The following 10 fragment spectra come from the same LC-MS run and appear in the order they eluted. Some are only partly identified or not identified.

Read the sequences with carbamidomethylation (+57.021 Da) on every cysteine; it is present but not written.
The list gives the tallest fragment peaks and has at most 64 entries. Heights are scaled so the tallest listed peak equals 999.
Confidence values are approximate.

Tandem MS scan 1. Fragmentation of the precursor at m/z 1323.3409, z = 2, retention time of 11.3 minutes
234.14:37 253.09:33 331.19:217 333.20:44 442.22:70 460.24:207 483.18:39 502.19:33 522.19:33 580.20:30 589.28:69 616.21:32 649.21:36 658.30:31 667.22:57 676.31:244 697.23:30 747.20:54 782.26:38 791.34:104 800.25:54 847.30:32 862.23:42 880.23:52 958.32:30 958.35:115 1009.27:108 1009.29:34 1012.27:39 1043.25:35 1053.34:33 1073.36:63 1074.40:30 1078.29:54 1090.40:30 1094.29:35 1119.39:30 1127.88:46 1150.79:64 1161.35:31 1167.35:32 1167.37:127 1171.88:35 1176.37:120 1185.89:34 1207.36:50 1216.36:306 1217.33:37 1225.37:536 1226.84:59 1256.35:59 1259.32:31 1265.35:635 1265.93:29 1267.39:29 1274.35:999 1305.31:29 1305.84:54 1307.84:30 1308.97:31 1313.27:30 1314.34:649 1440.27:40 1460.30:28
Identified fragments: y2 234.14; int. HD 253.09; y3 331.19; y4-H2O 442.22; y4 460.24; b4 483.18; b5-H2O 580.20; y5 589.28; y6-H2O 658.30; b6-H3PO4 667.22; y6 676.31; b6-H2O 747.20; b7-H3PO4 782.26; y7 791.34; b7-H2O 862.23; b7 880.23; y8 958.35; b8 1009.27; y9 1073.36; b9-H3PO4 1078.29; y10-H3PO4 1090.40; y18++ 1150.79; p-H3PO4++ 1274.35; p-H2O++ 1314.34; b11-H2O 1440.27
Best candidate: ESEHDS(ph)DES(ph)S(ph)DDDS(ph)DSEEPSK
Confidence: 80%
Runners-up: ES(ph)EHDSDES(ph)S(ph)DDDS(ph)DSEEPSK (15%)
Positional isomers that this scan does not fully resolve.
Observed mass: 2644.667 Da

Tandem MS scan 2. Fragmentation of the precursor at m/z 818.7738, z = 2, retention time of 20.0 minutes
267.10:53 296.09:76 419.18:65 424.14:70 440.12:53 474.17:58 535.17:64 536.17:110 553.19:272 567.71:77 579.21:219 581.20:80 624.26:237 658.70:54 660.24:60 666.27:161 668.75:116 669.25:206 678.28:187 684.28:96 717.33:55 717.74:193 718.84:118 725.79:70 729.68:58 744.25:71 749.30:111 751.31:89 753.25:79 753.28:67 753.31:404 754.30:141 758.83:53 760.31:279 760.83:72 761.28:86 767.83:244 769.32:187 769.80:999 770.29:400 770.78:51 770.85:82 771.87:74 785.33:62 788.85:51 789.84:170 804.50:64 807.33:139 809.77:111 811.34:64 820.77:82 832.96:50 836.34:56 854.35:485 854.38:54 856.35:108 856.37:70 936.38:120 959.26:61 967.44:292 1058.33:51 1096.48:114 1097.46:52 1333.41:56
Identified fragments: y3 419.18; b5-H3PO4 474.17; y9-H3PO4++ 567.71; y4 579.21; y11-H3PO4++ 668.75; y5 678.28; y11++ 717.74; y12-H2O++ 744.25; y12++ 753.25; p-H3PO4++ 769.80; y6 807.33; p-H2O++ 809.77; y7 936.38; b8 959.26; b9 1058.33; b11 1333.41
Best candidate: MASDS(ph)EEEVCDER
Confidence: 85%
Runners-up: MAS(ph)DSEEEVCDER (10%)
Positional isomers that this scan does not fully resolve.
Precursor mass error: -6.1 ppm; Observed mass: 1635.533 Da

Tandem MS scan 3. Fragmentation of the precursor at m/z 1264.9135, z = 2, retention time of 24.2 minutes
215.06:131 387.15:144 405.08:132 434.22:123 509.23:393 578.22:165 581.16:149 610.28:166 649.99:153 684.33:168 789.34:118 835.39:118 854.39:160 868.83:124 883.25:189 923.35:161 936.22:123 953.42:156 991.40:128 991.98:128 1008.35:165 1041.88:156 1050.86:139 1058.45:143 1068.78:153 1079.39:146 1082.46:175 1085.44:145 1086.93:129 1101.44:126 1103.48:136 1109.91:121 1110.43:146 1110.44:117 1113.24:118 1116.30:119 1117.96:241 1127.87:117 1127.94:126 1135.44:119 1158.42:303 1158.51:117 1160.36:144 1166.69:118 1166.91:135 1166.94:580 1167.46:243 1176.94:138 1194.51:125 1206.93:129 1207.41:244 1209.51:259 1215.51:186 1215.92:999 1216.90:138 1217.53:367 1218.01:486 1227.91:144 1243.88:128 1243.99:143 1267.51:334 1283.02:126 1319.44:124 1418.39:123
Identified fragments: y4 509.23; y5 610.28; y8 953.42; y9 1082.46; y19-H3PO4++ 1158.42; y19++ 1207.41; p-H3PO4++ 1215.92
Best candidate: DDRSDVES(ph)S(ph)S(ph)EEEDVTTCTK
Confidence: 20%
Runners-up: DDRS(ph)DVES(ph)S(ph)SEEEDVTTCTK (15%); DDRS(ph)DVES(ph)SS(ph)EEEDVTTCTK (10%); DDRS(ph)DVESS(ph)S(ph)EEEDVTTCTK (10%)
Positional isomers that this scan does not fully resolve.
Observed mass: 2527.812 Da

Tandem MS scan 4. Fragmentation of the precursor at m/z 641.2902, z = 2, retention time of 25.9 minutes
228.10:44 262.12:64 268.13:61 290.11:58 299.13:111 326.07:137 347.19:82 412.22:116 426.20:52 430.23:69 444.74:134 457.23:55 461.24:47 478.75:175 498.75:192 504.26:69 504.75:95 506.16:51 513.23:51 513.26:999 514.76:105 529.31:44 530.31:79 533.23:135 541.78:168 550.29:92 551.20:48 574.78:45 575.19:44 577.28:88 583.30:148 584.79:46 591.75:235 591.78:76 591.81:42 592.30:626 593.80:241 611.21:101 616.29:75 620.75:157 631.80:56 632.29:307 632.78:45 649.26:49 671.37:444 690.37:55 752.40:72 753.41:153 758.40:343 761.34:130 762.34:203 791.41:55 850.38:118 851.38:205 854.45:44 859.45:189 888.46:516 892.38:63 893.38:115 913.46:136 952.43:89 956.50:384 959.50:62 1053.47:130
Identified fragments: b3-H3PO4 228.10; b3 326.07; y3 347.19; int. SPLN 412.22; b5-H3PO4 426.20; y8++ 430.23; y4 461.24; y9++ 478.75; b5-H2O 506.16; b6-H3PO4 513.23; y10-H3PO4++ 513.26; y11-H3PO4++ 541.78; p-H3PO4++ 592.30; b6 611.21; p-NH3++ 632.78; y6 671.37; y7 758.40; y8 859.45; y9 956.50
Best candidate: TGS(ph)PTSPLNAEK
Confidence: 98%
Precursor mass error: +0.7 ppm; Observed mass: 1280.566 Da

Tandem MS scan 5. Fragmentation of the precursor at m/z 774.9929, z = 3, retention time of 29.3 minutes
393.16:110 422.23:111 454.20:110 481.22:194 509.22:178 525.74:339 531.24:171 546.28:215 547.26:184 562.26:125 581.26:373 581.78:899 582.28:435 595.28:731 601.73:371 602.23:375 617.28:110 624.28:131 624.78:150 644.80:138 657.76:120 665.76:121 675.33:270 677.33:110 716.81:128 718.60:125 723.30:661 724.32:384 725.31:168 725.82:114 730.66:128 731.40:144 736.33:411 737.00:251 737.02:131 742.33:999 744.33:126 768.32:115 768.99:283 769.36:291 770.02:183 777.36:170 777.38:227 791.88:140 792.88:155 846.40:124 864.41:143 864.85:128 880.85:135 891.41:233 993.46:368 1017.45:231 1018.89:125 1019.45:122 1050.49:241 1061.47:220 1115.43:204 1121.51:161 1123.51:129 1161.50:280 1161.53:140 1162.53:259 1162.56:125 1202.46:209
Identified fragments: y9-H2O++ 509.22; b10++ 525.74; y4 546.28; b5 595.28; y10++ 601.73; y10++ iso1 602.23; b13-H3PO4++ 624.28; b13-H3PO4++ iso1 624.78; y12++ 665.76; y5 675.33; y14-H3PO4++ 716.81; b15-H3PO4++ 725.31; p-H3PO4+++ 742.33; p-H2O+++ 768.99; b8-H2O 846.40; b8 864.41; y16++ 864.85; y7 891.41; b9 993.46; y9-H2O 1017.45; b10 1050.49; b11 1121.51; y10 1202.46
Best candidate: ESQHIPTAEGAS(ph)GSN(deam)TEEEIR
Confidence: 90%
Precursor mass error: -3.5 ppm; Observed mass: 2321.957 Da

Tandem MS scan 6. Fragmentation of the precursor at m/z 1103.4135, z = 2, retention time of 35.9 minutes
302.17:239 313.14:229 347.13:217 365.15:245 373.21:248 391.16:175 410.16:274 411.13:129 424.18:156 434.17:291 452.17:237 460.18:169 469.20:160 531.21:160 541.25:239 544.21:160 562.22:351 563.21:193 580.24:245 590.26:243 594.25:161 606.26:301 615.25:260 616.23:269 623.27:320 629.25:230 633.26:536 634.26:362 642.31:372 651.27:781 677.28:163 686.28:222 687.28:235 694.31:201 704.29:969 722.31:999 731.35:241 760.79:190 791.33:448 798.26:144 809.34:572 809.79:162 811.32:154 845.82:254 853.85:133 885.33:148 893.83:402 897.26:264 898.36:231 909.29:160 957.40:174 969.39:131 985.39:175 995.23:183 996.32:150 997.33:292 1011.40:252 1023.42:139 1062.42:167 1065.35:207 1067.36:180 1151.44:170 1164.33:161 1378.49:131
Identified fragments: b4-H2O 347.13; b4 365.15; y4-H3PO4 373.21; a5 424.18; b5-H2O 434.17; b5 452.17; b6-H2O 562.22; b6-NH3 563.21; b6 580.24; b7-H2O 633.26; b7-NH3 634.26; b7 651.27; b8-H2O 704.29; b8 722.31; y8-H3PO4 731.35; b9-H2O 791.33; b9 809.34; y8-H2O 811.32; y9 957.40; y10-NH3 1011.40; y13-H2O 1378.49
Best candidate: GGSYSQAASSNS(ph)AQGSDVS(ph)LTA isolated at M+1
Confidence: 55%
Runners-up: GGSYSQAASSNS(ph)AQGSDVSLT(ph)A isolated at M+1 (15%); GGSYSQAASS(ph)N(deam)SAQGSDVS(ph)LTA (5%); GGSYSQAASSNS(ph)AQGS(ph)DVSLTA isolated at M+1 (5%)
Observed mass: 2204.812 Da (M+1 peak)

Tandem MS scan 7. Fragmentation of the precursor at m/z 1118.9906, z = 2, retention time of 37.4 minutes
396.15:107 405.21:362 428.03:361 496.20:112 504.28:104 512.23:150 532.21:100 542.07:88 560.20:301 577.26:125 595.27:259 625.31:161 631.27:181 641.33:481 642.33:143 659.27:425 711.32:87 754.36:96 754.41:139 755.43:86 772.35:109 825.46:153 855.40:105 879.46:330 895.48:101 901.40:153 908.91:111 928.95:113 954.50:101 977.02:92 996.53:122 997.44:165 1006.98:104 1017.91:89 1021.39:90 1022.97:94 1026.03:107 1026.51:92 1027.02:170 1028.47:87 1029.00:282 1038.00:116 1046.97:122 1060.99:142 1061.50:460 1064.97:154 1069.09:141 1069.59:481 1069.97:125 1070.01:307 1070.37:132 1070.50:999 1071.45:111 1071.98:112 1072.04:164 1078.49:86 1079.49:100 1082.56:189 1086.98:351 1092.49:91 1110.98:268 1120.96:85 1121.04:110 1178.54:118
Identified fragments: y3 405.21; b5-CH4SO 496.20; y4 504.28; int. PGEEV 512.23; b5 560.20; b6-CH4SO 595.27; a6 631.27; y5 641.33; b6 659.27; b7-H2O 754.36; y6 754.41; b7 772.35; y7 825.46; b8 901.40; y8 954.50; p-H3PO4++ 1070.01; y9 1082.56
Best candidate: M(ox)PGEEVLESS(ph)QEALHVTER
Confidence: 80%
Runners-up: M(ox)PGEEVLES(ph)SQEALHVTER (15%)
Positional isomers that this scan does not fully resolve.
Observed mass: 2235.967 Da

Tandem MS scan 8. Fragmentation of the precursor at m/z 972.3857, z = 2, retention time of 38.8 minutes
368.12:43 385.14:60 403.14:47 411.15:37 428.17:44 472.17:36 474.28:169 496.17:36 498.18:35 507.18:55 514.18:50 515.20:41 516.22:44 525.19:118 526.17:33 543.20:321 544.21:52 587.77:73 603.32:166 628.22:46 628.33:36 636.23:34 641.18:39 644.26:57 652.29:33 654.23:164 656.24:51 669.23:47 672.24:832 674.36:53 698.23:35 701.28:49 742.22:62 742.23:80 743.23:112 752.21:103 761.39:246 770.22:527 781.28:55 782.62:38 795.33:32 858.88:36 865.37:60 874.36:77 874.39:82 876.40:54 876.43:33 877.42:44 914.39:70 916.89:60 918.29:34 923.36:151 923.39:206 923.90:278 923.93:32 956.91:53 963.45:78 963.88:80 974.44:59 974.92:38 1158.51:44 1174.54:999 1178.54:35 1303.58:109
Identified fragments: b4-H2O 385.14; b4 403.14; int. EPNS 428.17; b5-H3PO4 472.17; y3 474.28; b6-H3PO4 543.20; y10++ 587.77; y4 603.32; b6 641.18; y11++ 652.29; b7-H3PO4 672.24; y5 674.36; a7 742.23; b7-H2O 752.21; y6 761.39; b7 770.22; y7 876.43; p-H3PO4++ 923.39; p-H3PO4++ iso1 923.90; y8 963.45; p-NH3++ 963.88; y10 1174.54; y11 1303.58
Best candidate: TGEDS(ph)AEPNSDSAEWIR
Confidence: 95%
Precursor mass error: -0.7 ppm; Observed mass: 1942.757 Da

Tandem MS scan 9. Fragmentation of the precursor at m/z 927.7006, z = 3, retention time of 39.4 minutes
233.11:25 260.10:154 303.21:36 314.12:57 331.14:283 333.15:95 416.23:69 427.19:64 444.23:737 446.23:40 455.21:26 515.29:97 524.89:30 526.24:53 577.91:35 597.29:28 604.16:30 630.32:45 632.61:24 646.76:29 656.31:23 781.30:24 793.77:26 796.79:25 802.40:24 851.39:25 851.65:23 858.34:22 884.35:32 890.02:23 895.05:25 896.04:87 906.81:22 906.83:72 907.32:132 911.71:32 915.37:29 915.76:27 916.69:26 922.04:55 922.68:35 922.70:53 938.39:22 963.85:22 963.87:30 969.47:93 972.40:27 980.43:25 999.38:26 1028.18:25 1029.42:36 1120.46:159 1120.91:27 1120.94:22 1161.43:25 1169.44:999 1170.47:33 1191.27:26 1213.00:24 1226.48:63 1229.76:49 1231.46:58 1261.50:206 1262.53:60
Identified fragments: b2 260.10; y2 303.21; b3-NH3 314.12; b3 331.14; a4 416.23; b4-NH3 427.19; b4 444.23; int. IPED 455.21; y4 515.29; int. PEDAI 526.24; y5 630.32; y13++ 793.77; p-H3PO4+++ 895.05; y15++ 906.83; p-NH3+++ 922.04; b9 969.47; y8-NH3 972.40; y20-H3PO4++ 1120.46; y19++ 1120.91; y20++ 1169.44; y22++ 1261.50
Best candidate: MQAIPEDAIPEES(ph)GDEDEDDPDKR
Confidence: 90%
Precursor mass error: -7.5 ppm; Observed mass: 2780.080 Da

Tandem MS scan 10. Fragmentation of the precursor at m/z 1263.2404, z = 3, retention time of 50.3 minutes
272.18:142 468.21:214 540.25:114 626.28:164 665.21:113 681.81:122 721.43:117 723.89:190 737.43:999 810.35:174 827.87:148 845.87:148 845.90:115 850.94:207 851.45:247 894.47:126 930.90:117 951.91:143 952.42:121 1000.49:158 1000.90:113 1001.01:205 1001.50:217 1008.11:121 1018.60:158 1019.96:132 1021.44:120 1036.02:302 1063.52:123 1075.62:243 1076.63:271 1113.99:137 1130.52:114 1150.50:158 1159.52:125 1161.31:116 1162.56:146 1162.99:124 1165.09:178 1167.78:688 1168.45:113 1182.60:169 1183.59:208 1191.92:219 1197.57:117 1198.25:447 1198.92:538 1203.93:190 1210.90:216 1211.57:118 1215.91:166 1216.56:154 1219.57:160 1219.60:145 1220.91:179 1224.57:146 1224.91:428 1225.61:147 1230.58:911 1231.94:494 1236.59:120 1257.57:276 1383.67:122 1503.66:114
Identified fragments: int. PDSPA 468.21; y7 737.43; b15-H3PO4++ 810.35; b16-H3PO4++ 845.87; y18++ 850.94; y19++ 894.47; b18-H3PO4++ 951.91; y21++ 1000.49; b18++ 1000.90; y10 1018.60; y22++ 1036.02; y11 1075.62; b22-H2O++ 1162.99; p-H3PO4+++ 1230.58; p-NH3+++ 1257.57
Best candidate: T(ph)SLSSLRSEHSN(deam)GT(ph)VAPDSPASPASDGPALPSPAIPR
Confidence: 60%
Observed mass: 3786.699 Da

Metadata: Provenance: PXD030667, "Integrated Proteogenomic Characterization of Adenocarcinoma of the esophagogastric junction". Organism of origin: Homo sapiens. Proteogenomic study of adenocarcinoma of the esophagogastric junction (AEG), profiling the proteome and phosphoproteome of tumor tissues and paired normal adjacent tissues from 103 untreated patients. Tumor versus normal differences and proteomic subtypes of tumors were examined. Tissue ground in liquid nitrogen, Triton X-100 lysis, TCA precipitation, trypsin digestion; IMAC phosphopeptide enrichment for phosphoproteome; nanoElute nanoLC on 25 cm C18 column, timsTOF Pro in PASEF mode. The peptides come from proteins digested with trypsin.